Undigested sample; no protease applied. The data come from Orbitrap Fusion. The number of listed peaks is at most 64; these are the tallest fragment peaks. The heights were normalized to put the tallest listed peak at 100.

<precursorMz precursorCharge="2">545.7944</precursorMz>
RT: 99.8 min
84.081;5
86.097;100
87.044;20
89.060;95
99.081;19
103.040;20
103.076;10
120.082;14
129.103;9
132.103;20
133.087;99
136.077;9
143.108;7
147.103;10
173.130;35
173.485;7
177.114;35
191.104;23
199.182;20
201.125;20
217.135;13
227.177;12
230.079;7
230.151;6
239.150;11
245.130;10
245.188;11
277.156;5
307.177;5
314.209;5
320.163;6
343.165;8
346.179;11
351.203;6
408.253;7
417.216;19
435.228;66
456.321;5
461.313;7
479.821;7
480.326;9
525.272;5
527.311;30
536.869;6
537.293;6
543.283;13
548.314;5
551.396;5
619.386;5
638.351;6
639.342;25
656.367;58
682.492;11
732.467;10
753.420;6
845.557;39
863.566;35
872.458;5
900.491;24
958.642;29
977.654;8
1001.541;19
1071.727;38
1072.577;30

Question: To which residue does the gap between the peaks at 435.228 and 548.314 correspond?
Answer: Measured gap 113.086 versus residue mass 113.084: a match to leucine or isoleucine (L/I).

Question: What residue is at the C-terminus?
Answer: A, that is, alanine.

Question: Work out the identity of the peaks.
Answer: 191.104 -> y2 +TA, 435.228 -> y4 +PF, 548.314 -> y5 +I, 201.125 -> b2 +SL, 314.209 -> b3 +I, 543.283 -> b5 +DN, 656.367 -> b6 +I, 753.420 -> b7 +P, 900.491 -> b8 +F, 1001.541 -> b9 +T, 320.163 -> y3-H2O, 417.216 -> y4-H2O, 872.458 -> y8-H2O, 525.272 -> b5-H2O, 638.351 -> b6-H2O, 639.342 -> b6-NH3, 173.130 -> a2, 343.165 -> internal IDN, 346.179 -> internal PFT, 86.097 -> imm(L/I), 120.082 -> imm(F)

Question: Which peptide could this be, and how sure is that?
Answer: SLIDNIPFTA (99%)
Probable co-eluting peptide: ILTKILYLL, 2+, precursor 545.37. Ions: 132.103 -> y1, 227.177 -> b2, 245.188 -> y2, 408.253 -> y3, 456.321 -> b4, 682.492 -> b6, 845.557 -> b7, 863.566 -> y7, 958.642 -> b8